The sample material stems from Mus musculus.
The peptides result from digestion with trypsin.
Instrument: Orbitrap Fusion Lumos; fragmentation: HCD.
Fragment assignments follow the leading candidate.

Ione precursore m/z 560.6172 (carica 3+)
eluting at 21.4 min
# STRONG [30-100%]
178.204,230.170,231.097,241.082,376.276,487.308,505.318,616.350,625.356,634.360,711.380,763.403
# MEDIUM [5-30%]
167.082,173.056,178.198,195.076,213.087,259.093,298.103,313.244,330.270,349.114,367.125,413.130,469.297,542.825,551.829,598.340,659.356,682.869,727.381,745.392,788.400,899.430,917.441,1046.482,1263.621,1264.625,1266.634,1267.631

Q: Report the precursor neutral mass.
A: 1678.830 Da, obtained as 3 × (m/z − 1.00728).

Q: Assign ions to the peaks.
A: y1 +K(+229.16) 376.276 | y2 +E 505.318 | y3 +E 634.360 | y4 +E 763.403 | y6(2+) +EK(+229.16) 625.356 | y7(2+) +D 682.869 | y8(2+) +G 711.380 | b2 +EE 259.093 | b6 917.441 | b7 +E 1046.482 | y2-H2O 487.308 | y3-H2O 616.350 | y4-H2O 745.392 | y5-H2O(2+) 551.829 | b2-H2O 241.082 | b3-H2O 298.103 | b4-H2O 413.130 | b6-H2O 899.430 | a2 231.097 | internal GD 173.056 | internal GDEK(+229.16) 659.356 | whole tag 230.170

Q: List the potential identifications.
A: EEGDEK(+229.16)EEEK(+229.16)
Confidence: 0.99
Alternative assignments: none

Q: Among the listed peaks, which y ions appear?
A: y1, y2, y3, y4, y6, y7 and y8.